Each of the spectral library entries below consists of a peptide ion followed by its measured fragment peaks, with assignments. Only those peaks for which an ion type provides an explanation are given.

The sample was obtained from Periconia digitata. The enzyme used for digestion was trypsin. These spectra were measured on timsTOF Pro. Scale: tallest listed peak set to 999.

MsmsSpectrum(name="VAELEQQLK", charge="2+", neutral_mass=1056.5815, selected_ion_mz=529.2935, m_z=np.array([300.151, 371.222, 388.250, 498.298, 516.308, 627.337, 645.351, 652.320, 670.338, 758.435, 798.396, 869.468, 887.477, 911.478, 940.502, 941.493, 958.515, 1057.576]), RelativeIntensity=np.array([47, 39, 37, 25, 127, 74, 431, 12, 16, 624, 45, 163, 999, 32, 55, 11, 735, 98]), annotation=["b3", "y3-NH3", "y3", "y4-H2O", "y4", "y5-H2O", "y5", "b6-H2O", "b6", "y6", "b7", "y7-H2O", "y7", "b8", "y8-H2O", "y8-NH3", "y8", "precursor"])
P(correct): 99%

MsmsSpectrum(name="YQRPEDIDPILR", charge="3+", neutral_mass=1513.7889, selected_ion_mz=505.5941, m_z=np.array([271.170, 288.201, 401.282, 448.222, 498.333, 509.232, 612.341, 613.363, 667.366, 674.310, 726.446, 771.344, 789.349, 841.478, 902.425, 1017.459, 1334.682, 1351.720]), RelativeIntensity=np.array([35, 62, 123, 45, 999, 76, 79, 521, 42, 80, 204, 48, 993, 74, 203, 269, 155, 592]), annotation=["y2-NH3", "y2", "y3", "b3", "y4", "b8^2", "y10^2", "y5", "y11-H2O^2", "b5", "y6", "b6-H2O", "b6", "y7", "b7", "b8", "y11-NH3", "y11"])
P(correct): 99%

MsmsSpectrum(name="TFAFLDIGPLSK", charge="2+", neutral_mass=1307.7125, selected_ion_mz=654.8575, m_z=np.array([219.111, 221.127, 249.122, 320.158, 421.750, 501.298, 614.384, 677.319, 695.335, 729.411, 824.490, 842.492, 989.562, 1060.593]), RelativeIntensity=np.array([25, 42, 102, 101, 45, 212, 253, 21, 114, 564, 41, 685, 401, 999]), annotation=["internal FA", "a2", "b2", "b3", "y8^2", "y5", "y6", "b6-H2O", "b6", "y7", "y8-H2O", "y8", "y9", "y10"])
P(correct): 99%